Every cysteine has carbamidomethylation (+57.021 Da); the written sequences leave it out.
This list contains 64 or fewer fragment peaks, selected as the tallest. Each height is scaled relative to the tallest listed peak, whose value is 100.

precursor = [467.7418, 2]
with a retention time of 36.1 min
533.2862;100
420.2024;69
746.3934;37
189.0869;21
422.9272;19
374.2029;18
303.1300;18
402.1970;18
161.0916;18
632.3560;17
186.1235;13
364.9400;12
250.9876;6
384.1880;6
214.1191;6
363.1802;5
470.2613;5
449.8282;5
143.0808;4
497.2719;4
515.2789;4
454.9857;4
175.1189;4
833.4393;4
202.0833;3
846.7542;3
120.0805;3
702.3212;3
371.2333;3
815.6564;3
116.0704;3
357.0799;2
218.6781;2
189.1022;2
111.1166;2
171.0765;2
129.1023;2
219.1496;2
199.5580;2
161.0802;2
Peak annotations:
175.1189,y1 +R
363.1802,y3 +GM
420.2024,y4 +G
533.2862,y5 +L
632.3560,y6 +V
746.3934,y7 +N
189.0869,b2 +TS
303.1300,b3 +N
402.1970,b4 +V
515.2789,b5 +L
171.0765,b2-H2O
384.1880,b4-H2O
497.2719,b5-H2O
161.0916,a2
374.2029,a4
186.1235,internal NV-CO
202.0833,internal SN
214.1191,internal NV
Top hit: TSNVLGGMR
Assignment confidence: very strong
Chemical formula: C37H67N13O13S; Theoretical neutral mass: 933.4702 Da; Precursor mass error: -1.2 ppm; Explained intensity: 80%; Bonds covered: 6 of 8; Protein: Autophagy-related protein 2 homolog B (ATG2B, Q96BY7); Precursor neutral mass: 933.469 Da; Order not shown by the fragments: T1-S2, G7-M8

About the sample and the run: The material is from Homo sapiens. The technique used to fragment the peptides was HCD.